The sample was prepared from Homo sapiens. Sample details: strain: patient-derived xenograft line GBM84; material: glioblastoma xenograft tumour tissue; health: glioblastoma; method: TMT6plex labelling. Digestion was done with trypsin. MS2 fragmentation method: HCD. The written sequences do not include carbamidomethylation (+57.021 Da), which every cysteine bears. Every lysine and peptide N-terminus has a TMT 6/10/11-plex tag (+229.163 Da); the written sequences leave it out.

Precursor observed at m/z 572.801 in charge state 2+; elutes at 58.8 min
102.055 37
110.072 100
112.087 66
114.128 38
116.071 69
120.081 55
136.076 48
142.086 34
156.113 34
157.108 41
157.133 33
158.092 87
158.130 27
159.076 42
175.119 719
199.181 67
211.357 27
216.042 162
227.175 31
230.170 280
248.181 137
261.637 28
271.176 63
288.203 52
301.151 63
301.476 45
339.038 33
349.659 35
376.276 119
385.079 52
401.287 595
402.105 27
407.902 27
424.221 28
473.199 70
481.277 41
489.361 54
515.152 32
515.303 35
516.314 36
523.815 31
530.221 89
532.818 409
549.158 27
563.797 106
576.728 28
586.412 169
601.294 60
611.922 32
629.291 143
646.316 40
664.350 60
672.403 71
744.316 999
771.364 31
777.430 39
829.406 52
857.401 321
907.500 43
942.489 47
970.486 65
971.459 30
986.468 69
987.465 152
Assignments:
- 175.119: y1 +R
- 288.203: y2 +I
- 401.287: y3 +L
- 516.314: y4 +D
- 672.403: y6 +GV
- 473.199: b1 +Y(+79.97)
- 530.221: b2 +G
- 629.291: b3 +V
- 744.316: b4 +D
- 857.401: b5 +L
- 970.486: b6 +I
- 157.108: y1-H2O
- 158.092: y1-NH3
- 271.176: y2-NH3
- 601.294: a3
- 829.406: a5
- 942.489: a6
- 523.815: precursor-H3PO4++
- 563.797: precursor-H2O++
- 199.181: int(LI-CO)
- 227.175: int(LI)
- 112.087: imm(R-NH3)
- 136.076: imm(Y)
- 216.042: imm(Y(ph))
- 230.170: tag ion
Proposed peptide: Y(+79.97)GVDLIR (confidence 0.99)
Modified residues: phosphorylation on Y1
Calculated mass: 1143.5892 Da
Source protein: WD repeat-containing protein 82 (WDR82, Q6UXN9)
Species: Homo sapiens
Neutral mass: 1143.587 Da